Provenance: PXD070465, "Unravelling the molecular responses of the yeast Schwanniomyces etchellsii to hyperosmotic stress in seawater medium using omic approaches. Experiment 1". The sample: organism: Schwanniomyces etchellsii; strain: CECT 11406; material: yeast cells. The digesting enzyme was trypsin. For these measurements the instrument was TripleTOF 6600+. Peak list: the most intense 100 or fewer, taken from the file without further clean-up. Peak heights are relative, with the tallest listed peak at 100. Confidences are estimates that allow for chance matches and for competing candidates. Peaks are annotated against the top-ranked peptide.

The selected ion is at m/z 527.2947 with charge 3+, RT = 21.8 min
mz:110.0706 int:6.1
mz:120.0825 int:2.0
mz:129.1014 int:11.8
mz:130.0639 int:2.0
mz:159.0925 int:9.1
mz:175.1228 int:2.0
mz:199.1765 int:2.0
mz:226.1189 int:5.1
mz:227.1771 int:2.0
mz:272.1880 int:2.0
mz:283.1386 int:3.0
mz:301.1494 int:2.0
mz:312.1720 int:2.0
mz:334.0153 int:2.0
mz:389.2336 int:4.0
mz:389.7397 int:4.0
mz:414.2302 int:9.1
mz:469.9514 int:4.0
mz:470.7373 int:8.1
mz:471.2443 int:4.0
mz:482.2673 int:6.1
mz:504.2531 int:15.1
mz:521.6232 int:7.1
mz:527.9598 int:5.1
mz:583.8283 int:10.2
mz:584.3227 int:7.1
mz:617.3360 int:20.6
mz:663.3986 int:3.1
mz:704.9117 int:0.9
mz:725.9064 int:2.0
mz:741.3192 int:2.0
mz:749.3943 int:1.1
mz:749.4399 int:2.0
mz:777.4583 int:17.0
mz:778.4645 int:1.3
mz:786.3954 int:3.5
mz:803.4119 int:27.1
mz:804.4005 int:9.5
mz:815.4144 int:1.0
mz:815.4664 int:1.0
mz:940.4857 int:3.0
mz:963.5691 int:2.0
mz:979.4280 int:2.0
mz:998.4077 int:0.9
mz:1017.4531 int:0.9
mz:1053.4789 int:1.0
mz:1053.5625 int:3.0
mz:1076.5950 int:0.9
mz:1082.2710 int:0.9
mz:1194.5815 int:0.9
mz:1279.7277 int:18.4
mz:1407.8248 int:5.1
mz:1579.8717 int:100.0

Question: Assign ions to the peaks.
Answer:
110.0706 → H immonium
159.0925 → W immonium
227.1771 → int(II)
283.1386 → b3-H2O
301.1494 → b3
389.2336 → b7++
414.2302 → b4
470.7373 → y7++
482.2673 → b8++
504.2531 → y4
521.6232 → prec-NH3+++
583.8283 → y9++
617.3360 → y5
777.4583 → b7
778.4645 → b7 13C
786.3954 → y6-NH3
803.4119 → y6
940.4857 → y7
1053.5625 → y8
1279.7277 → y10
1407.8248 → y11
1579.8717 → prec

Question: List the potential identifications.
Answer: GDKIILHWLNQSR
Probability correct: 99%

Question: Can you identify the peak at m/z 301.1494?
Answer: The ion b3 gives the peak at m/z 301.1494; it corresponds to the first 3 residues (GDK), charge 1+.

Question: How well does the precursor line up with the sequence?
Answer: Calculated m/z 527.2950 implies an error of -0.5 ppm.